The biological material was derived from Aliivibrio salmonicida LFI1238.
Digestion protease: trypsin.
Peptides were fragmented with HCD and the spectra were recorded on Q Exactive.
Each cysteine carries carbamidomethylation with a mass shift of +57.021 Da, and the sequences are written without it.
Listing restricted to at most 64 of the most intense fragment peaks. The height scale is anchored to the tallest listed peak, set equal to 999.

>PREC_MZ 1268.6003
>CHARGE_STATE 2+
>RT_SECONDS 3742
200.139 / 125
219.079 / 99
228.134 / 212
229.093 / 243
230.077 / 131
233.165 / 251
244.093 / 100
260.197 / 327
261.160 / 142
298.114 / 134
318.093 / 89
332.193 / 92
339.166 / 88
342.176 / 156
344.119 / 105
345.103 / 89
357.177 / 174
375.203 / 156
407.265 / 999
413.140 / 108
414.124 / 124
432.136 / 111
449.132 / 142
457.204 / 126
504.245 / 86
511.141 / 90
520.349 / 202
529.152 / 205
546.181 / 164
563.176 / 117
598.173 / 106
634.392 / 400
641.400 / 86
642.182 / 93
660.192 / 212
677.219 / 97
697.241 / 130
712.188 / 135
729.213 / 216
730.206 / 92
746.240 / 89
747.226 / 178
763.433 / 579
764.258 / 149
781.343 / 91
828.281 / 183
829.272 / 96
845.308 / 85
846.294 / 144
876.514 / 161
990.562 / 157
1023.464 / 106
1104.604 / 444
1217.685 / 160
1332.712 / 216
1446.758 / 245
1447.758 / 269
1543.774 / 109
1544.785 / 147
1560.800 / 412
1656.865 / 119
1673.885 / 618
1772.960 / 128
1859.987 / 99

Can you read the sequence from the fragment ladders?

The 2+ precursor ion, m/z 1268.6003, has neutral mass 2535.186 Da.

With water plus a proton (19.018) as the starting point, the y ladder from the C-terminus reads:
y2 260.197: +241.179 = a gap that may be K + L/I (this step gives no order)
y3 407.265: +147.068 = F
y4 520.349: +113.084 = L/I
y5 634.392: +114.043 = N
y6 763.433: +129.041 = E
y7 876.514: +113.081 = L/I
y8 990.562: +114.048 = N
y9 1104.604: +114.042 = N
y10 1217.685: +113.081 = L/I
y11 1332.712: +115.027 = D
y12 1446.758: +114.046 = N
y13 1560.800: +114.042 = N
y14 1673.885: +113.085 = L/I
y15 1772.960: +99.075 = V
y16 1859.987: +87.027 = S
What is left from the last y ion to MH+: 676.21 = a stretch of undetermined residues

We read the b series from the N-terminus, starting from a proton (1.007):
b2 219.079: +218.072 = a gap that may be A + M(+15.99), or M + S (this step gives no order)
b4 449.132: +230.053 = a mass that would fit D + D
b5 563.176: +114.044 = N
b6 677.219: +114.043 = N
b7 764.258: +87.039 = S

These steps get as far as [gap 218.072][gap 230.053]NNSVLNNDLNNLENLF[gap 241.179], leaving the gaps open. L is written for L/I.

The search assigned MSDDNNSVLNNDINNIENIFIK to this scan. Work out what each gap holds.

The gap of 218.072 is MS, calculated 218.073.
The gap of 230.053 is DD, calculated 230.054.
The gap of 241.179 is IK, calculated 241.179.
Its calculated mass is 2535.191 Da, and the precursor gives 2535.186.

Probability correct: 99%
Fragment annotation:
int. LN-CO	200.139
b2	219.079
int. LN	228.134
int. NN	229.093
int. DN	230.077
int. IF-CO	233.165
int. EN	244.093
y2	260.197
int. IF	261.160
int. SDD	318.093
int. NIE-H2O	339.166
int. LNN	342.176
int. DNN	344.119
int. DDN	345.103
int. NIE	357.177
int. NIF	375.203
y3	407.265
int. SDDN	432.136
b4	449.132
int. LNND	457.204
int. ENIF	504.245
y4	520.349
b5	563.176
y5	634.392
b6-NH3	660.192
b6	677.219
b7-H2O	746.240
b7-NH3	747.226
y6	763.433
b7	764.258
b8-H2O	845.308
b8-NH3	846.294
y7	876.514
y8	990.562
y9	1104.604
y10	1217.685
y11	1332.712
y12	1446.758
y12 iso1	1447.758
y13-NH3	1543.774
y13-NH3 iso1	1544.785
y13	1560.800
y14-NH3	1656.865
y14	1673.885
y15	1772.960
y16	1859.987